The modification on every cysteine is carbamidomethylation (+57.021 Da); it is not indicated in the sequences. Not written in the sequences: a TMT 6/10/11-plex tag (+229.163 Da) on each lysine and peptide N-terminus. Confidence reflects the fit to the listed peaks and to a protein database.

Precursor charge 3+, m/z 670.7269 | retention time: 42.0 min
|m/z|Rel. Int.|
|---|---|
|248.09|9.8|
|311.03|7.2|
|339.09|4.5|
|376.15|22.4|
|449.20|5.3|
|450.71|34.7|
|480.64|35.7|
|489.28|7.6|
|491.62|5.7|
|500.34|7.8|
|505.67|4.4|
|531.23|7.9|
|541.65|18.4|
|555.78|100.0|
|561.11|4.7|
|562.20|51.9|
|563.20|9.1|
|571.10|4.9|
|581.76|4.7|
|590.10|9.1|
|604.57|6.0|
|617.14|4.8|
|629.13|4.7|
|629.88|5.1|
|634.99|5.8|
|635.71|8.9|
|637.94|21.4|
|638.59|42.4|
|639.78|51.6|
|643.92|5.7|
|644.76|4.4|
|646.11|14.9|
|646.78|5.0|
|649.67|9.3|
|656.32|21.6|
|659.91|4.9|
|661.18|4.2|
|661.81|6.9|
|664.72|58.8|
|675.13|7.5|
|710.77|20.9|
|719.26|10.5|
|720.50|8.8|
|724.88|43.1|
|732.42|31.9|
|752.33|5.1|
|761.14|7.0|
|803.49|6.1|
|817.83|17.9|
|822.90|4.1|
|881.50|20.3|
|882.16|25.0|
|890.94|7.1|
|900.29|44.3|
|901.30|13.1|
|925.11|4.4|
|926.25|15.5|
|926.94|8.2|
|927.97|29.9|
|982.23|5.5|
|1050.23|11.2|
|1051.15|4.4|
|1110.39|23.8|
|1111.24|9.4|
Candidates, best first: {"RGQPASVGQPAGIWK": 0.99}
Mass error: +0.6 ppm; Intensity explained: 52%; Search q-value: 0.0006; From protein: Dol-P-Man:Man(5)GlcNAc(2)-PP-Dol alpha-1,3-mannosyltransferase (Alg3, Q8K2A8); Observed mass: 2009.159 Da; Residues whose order the peaks leave open: R1-Q3, P4-G8, G12-I13
Matched peaks:
y1 376.15
y2 562.20
y4 732.42
y5 803.49
y6 900.29
y6++ 450.71
b3 571.10
b8++ 491.62
b9 1110.39
b9++ 555.78
b11++ 639.78
b13++ 724.88
b14++ 817.83
precursor-H2O+++ 664.72
y2 13C 563.20
y6 13C 901.30
b9 13C 1111.24

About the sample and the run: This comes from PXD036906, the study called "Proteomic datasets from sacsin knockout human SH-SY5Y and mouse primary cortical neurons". The sample was prepared from Mus musculus. Proteins were proteolysed with trypsin. These are CID spectra. Low-resolution MS/MS; allow 0.5 m/z on fragment masses.